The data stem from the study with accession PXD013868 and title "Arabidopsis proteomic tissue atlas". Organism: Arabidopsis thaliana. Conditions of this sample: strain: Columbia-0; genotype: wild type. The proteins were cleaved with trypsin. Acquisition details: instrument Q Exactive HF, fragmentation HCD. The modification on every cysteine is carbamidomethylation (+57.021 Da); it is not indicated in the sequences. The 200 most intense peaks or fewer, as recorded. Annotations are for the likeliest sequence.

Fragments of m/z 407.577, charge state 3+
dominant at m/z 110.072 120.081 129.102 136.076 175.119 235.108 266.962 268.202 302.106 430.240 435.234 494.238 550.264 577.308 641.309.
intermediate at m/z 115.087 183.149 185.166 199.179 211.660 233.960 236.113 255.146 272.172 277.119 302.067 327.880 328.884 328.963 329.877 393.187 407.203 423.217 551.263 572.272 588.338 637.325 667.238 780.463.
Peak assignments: 175.119 = y1 +R, 393.187 = y3 +M[+15.9949]A, 494.238 = y4 +T, 641.309 = y5 +F, 129.102 = b2 2+ +KK, 430.240 = y4-CH4SO, 577.308 = y5-CH4SO, 120.081 = imm. F
What it could be:
1) KKPIIFTM[+15.9949]AR, about even
2) KKPILFTM[+15.9949]AR, about even